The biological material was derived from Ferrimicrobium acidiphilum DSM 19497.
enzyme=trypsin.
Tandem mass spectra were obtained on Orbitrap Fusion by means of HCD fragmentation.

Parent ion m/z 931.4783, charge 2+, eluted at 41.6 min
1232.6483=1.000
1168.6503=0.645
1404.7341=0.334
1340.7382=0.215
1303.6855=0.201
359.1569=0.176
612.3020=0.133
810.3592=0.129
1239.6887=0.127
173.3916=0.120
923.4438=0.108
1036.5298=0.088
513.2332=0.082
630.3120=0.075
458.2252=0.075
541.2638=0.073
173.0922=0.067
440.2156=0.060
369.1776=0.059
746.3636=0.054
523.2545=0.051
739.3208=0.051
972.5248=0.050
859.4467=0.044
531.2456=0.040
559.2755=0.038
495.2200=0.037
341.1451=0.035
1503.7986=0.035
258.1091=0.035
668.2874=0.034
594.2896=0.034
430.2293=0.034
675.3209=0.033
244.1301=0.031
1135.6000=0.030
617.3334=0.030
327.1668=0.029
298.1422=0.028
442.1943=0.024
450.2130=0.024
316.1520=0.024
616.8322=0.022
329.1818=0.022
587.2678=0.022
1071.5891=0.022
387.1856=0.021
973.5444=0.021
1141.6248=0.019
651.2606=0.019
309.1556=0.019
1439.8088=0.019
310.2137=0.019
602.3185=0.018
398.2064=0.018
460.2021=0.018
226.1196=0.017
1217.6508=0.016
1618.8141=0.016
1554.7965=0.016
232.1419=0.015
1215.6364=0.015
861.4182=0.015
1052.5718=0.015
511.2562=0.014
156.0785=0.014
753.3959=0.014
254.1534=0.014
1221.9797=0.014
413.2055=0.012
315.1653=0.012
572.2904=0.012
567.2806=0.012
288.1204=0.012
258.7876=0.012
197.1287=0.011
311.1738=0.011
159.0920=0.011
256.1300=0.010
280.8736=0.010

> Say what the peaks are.
232.14 = y2 +GR; 450.21 = y4 +AM(+15.99); 668.29 = y5 +W(+31.99); 739.32 = y6 +A; 810.36 = y7 +A; 923.44 = y8 +L; 1036.53 = y9 +L; 1135.60 = y10 +V; 1232.65 = y11 +P; 616.83 = y11 2+; 1303.69 = y12 +A; 1404.73 = y13 +T; 1503.80 = y14 +V; 1618.81 = y15 +D; 173.09 = b2 +TA; 244.13 = b3 +A; 359.16 = b4 +D; 458.23 = b5 +V; 559.28 = b6 +T; 630.31 = b7 +A; 651.26 = y5-NH3; 675.32 = y6-CH4SO; 746.36 = y7-CH4SO; 859.45 = y8-CH4SO; 972.52 = y9-CH4SO; 1168.65 = y11-CH4SO; 1215.64 = y11-NH3; 1239.69 = y12-CH4SO; 1340.74 = y13-CH4SO; 1439.81 = y14-CH4SO; 226.12 = b3-H2O; 341.15 = b4-H2O; 440.22 = b5-H2O; 541.26 = b6-H2O; 612.30 = b7-H2O; 430.23 = a5; 602.32 = a7; 197.13 = int PV; 258.11 = int AAD; 298.14 = int DVT-H2O; 310.21 = int PVL; 316.15 = int DVT; 387.19 = int ADVT; 159.09 = imm(W); 617.33 = y11 2+ M+1

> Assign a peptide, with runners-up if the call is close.
TAADVTAPVLLAAW(+31.99)AM(+15.99)GR (0.90)

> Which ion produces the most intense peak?
The signal at m/z 1232.6483 corresponds to y11, namely the last 11 residues (PVLLAAWAMGR), charge 1+.

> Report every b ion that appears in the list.
b2, b3, b4, b5, b6 and b7.

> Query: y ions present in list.
y2, y4, y5, y6, y7, y8, y9, y10, y11, y12, y13, y14 and y15.